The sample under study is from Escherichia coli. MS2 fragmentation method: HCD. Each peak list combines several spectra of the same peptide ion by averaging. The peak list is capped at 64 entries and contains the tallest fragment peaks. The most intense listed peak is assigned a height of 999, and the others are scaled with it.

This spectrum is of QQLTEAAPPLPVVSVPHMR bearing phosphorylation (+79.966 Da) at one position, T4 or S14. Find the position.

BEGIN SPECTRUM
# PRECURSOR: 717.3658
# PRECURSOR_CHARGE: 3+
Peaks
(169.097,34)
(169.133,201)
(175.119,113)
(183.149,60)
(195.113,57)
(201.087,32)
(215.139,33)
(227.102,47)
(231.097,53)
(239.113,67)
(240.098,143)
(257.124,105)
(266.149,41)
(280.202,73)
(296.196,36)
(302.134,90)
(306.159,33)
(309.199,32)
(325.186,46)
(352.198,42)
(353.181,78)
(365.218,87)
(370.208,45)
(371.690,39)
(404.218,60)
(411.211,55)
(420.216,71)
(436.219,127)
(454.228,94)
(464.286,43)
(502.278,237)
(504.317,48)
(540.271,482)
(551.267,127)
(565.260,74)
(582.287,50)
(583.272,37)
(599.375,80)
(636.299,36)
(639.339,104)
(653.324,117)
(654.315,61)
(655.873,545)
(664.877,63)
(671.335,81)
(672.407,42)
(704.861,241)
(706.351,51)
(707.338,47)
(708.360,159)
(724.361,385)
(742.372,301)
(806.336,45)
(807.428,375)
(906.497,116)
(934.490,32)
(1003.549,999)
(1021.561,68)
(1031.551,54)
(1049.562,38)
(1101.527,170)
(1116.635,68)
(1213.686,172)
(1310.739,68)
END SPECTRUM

The modification is on S14: QQLTEAAPPLPVVS[Phospho]VPHMR. The modification must be on S14, not on T4, to fit y12²⁺ at 704.861, b7 at 742.372 and y9 at 1101.527.

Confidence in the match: 99%
Annotation:
internal AP	169.097
y1	175.119
internal PP	195.113
internal EA	201.087
internal LT	215.139
internal TE	231.097
b2-H2O	239.113
b2-NH3	240.098
b2	257.124
internal APP	266.149
internal PVV	296.196
internal TEA	302.134
y2	306.159
b3-H2O	352.198
b3-NH3	353.181
b3	370.208
y7-H3PO4²⁺	404.218
b4-NH3	454.228
y9-H3PO4²⁺	502.278
internal PPLPV	504.317
y4	540.271
y9²⁺	551.267
b5-H2O	582.287
b5-NH3	583.272
y5	639.339
b6-H2O	653.324
b6-NH3	654.315
y12-H3PO4²⁺	655.873
b6	671.335
y12²⁺	704.861
y6-H3PO4	708.360
b7-H2O	724.361
b7	742.372
y6	806.336
y7-H3PO4	807.428
y8-H3PO4	906.497
y9-H3PO4	1003.549
a10	1021.561
b10-H2O	1031.551
b10	1049.562
y9	1101.527
y10-H3PO4	1116.635
y11-H3PO4	1213.686
y12-H3PO4	1310.739